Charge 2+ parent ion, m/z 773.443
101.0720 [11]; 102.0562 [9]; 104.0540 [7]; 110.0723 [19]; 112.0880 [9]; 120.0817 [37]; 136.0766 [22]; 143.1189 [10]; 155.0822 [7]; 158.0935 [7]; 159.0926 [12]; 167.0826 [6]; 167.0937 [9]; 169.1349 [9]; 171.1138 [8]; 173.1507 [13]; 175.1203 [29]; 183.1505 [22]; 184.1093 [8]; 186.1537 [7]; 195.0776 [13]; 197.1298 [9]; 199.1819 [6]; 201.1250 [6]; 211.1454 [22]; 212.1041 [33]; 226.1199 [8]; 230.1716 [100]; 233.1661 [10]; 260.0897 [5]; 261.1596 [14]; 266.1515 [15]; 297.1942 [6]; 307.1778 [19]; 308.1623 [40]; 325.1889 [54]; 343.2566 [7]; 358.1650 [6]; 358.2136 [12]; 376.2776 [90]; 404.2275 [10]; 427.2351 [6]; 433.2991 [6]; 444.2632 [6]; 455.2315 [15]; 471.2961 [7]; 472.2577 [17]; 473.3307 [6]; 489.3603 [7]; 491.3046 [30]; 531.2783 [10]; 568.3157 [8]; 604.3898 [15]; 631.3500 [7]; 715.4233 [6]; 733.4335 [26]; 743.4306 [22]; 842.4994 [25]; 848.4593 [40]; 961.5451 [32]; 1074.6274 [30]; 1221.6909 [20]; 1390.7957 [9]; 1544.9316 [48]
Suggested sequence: NPLFLLDEIDK(+229.16)
Certainty: almost certain, 99%
Modified residues: a TMT 6/10/11-plex tag on K11
Calculated mass: 1544.8653 Da
Explained intensity: 65%
Bond coverage: 9 of 10
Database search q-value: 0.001
Protein match: Lon protease (lon, Q0KBK2)
Location: 420-430
Organism: Cupriavidus necator
Observed mass: 1544.871 Da
Fragment annotation: 376.2776: y_1; 491.3046: y_2; 604.3898: y_3; 733.4335: y_4; 848.4593: y_5; 961.5451: y_6; 1074.6274: y_7; 1221.6909: y_8; 212.1041: b_2; 325.1889: b_3; 472.2577: b_4; 715.4233: y_4-H2O; 195.0776: b_2-NH3; 307.1778: b_3-H2O; 308.1623: b_3-NH3; 455.2315: b_4-NH3; 568.3157: b_5-NH3; 184.1093: a_2; 297.1942: a_3; 444.2632: a_4; 183.1505: int(PL-CO); 211.1454: int(PL); 233.1661: int(LF-CO); 261.1596: int(LF); 358.1650: int(LDE); 358.2136: int(PLF); 471.2961: int(PLFL); 102.0562: immonium E; 120.0817: immonium F; 230.1716: cleaved tag

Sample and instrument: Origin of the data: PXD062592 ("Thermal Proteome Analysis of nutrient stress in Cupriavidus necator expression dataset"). Sample from Cupriavidus necator H16. The sample: strain: H16; material: cells. The digestion used trypsin. What were the spectra measured on? Q Exactive. Multiply charged fragments may be listed at their singly charged m/z, since the data were charge-deconvoluted.